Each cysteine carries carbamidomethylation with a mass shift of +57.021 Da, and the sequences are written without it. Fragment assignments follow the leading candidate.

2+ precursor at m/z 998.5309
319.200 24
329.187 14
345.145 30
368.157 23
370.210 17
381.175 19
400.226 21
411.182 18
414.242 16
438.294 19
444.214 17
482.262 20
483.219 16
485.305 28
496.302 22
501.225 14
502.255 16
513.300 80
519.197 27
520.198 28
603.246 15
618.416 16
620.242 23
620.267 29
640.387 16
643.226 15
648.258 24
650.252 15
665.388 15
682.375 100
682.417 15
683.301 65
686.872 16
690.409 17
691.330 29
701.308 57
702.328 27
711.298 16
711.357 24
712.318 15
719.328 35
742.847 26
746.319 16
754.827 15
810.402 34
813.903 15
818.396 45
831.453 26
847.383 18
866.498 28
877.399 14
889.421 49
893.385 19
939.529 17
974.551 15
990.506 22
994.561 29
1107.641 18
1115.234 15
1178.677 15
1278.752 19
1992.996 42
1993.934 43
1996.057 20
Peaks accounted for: 319.200 (y3); 482.262 (y4); 682.375 (y6); 866.498 (y8); 994.561 (y9); 1107.641 (y10); 1178.677 (y11); 519.197 (b5); 620.242 (b6); 719.328 (b7); 818.396 (b8); 889.421 (b9); 701.308 (b7-H2O); 691.330 (a7); 1996.057 (parent)
Possible identities:
- SSTQDTVVALQALSLYATK (0.99)
Modified residues: none; Formula: C87H146N22O31; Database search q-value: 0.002; Measured neutral mass: 1995.047 Da; Order not fixed by the main ion series: S1-D5, A12-L13, S14-L15, A17-K19

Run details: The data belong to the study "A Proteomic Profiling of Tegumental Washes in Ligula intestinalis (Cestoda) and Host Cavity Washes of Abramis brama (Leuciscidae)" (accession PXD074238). The study characterises the host–parasite interface between Ligula intestinalis plerocercoids and their fish host, the common bream. Proteomes of tegumental washes from the parasite surface and of body cavity washes from infected and uninfected bream were compared, with each sample run in duplicate. Recorded for this sample: extract: PBS wash with protease inhibitors. The protease here was trypsin. Acquisition instrument: timsTOF Pro.